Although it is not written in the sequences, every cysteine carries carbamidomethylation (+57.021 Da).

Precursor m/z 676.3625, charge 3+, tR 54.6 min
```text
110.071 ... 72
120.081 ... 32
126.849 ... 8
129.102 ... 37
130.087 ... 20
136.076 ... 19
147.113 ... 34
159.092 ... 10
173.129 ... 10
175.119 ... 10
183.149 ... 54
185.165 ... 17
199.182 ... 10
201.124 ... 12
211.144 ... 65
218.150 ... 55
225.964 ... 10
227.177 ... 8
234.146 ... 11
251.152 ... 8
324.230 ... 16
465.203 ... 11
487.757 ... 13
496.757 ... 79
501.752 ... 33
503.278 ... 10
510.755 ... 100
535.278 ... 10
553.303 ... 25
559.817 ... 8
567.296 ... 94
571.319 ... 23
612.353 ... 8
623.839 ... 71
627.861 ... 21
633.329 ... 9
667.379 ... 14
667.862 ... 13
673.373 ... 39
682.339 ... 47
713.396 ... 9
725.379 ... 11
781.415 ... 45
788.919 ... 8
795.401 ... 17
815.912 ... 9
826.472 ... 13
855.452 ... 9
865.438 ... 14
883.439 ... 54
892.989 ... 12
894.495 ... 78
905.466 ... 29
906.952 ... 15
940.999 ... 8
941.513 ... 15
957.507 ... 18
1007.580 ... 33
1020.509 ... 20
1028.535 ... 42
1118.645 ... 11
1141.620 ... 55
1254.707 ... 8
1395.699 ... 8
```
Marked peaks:
  147.11 y1 +K
  218.15 y2 +A
  535.28 y5 +TTD
  682.34 y6 +F
  781.42 y7 +V
  894.50 y8 +L
  1007.58 y9 +L
  957.51 y17(2+)
  725.38 b6
  883.44 b8 +AS
  1020.51 b9 +H
  510.76 b9(2+)
  567.30 b10(2+) +L
  623.84 b11(2+) +L
  673.37 b12(2+) +V
  905.47 b16(2+)
  941.00 b17(2+) +A
  129.10 y1-18
  130.09 y1-17
  201.12 y2-17
  865.44 b8-18
  501.75 b9-18(2+)
  788.92 b14-17(2+)
  855.45 a8
  199.18 int. LL-28
  227.18 int. LL
  251.15 int. HL
  110.07 imm. H
  120.08 imm. F
  159.09 imm. W
Assignment: IGWRPDASHLLVFTTDAK (99%)
Precursor mass error: +1.0 ppm
Backbone bonds with an ion: 10 of 17
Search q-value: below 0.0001
Observed mass: 2026.066 Da
Order not fixed by the main ion series: G2-D6, A7-S8, T14-D16

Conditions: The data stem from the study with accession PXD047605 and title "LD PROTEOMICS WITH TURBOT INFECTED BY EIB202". The sample under study is from Scophthalmus maximus. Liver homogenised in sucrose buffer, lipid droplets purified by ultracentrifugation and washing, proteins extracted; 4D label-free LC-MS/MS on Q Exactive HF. Sample details: material: liver lipid droplets; time: 48 hours post-injection; treatment: PBS injection (control). Protease: trypsin. Recorded with HCD fragmentation (instrument: Q Exactive HF).